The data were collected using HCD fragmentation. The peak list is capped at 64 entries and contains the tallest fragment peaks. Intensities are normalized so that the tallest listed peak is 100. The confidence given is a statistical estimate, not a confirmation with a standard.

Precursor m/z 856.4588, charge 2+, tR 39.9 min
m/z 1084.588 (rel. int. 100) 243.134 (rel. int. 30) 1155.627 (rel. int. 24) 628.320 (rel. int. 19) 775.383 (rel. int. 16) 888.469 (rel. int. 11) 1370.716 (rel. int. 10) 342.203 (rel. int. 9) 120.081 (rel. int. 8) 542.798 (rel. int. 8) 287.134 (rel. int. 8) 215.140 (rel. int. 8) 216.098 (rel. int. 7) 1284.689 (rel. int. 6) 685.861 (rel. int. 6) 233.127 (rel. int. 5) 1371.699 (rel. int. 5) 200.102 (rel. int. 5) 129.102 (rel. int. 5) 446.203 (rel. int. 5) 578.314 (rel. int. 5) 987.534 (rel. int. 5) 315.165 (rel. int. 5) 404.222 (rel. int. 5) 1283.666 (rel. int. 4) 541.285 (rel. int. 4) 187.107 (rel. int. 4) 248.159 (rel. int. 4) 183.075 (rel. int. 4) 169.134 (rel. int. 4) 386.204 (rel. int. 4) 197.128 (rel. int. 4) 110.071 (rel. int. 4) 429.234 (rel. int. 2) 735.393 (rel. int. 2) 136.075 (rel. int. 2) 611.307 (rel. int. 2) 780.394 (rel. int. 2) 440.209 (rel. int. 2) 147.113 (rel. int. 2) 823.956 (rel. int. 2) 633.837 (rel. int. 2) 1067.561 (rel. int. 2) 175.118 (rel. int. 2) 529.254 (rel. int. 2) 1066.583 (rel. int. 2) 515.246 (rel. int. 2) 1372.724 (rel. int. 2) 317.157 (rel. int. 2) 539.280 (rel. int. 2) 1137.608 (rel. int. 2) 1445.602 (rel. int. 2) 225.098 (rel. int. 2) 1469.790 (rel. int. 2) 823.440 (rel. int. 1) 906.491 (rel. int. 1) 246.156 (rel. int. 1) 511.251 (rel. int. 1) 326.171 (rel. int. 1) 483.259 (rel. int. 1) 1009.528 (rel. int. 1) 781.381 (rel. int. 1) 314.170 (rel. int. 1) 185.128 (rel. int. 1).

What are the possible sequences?
LEVSQAPVIFSHSAAR (99%)

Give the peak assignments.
[(110.071, "immonium H"), (120.081, "immonium F"), (169.134, "internal PV-CO"), (175.118, "y1"), (187.107, "internal VS"), (197.128, "internal PV"), (200.102, "internal QA"), (215.140, "a2"), (216.098, "internal SQ"), (225.098, "internal SH"), (243.134, "b2"), (246.156, "y2"), (287.134, "internal SQA"), (315.165, "internal VSQ"), (342.203, "b3"), (386.204, "internal VSQA"), (404.222, "y4"), (429.234, "b4"), (539.280, "b5-H2O"), (541.285, "y5"), (542.798, "y10^2"), (578.314, "y11^2"), (611.307, "b6-NH3"), (628.320, "b6"), (633.837, "y12-NH3^2"), (685.861, "y13^2"), (735.393, "y14^2"), (775.383, "y7"), (888.469, "y8"), (987.534, "y9"), (1066.583, "b10-H2O"), (1067.561, "b10-NH3"), (1084.588, "b10"), (1137.608, "y11-H2O"), (1155.627, "y11"), (1283.666, "y12"), (1370.716, "y13"), (1469.790, "y14")]

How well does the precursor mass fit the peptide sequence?
Using the theoretical m/z of 856.4599, one obtains an error of -1.3 ppm.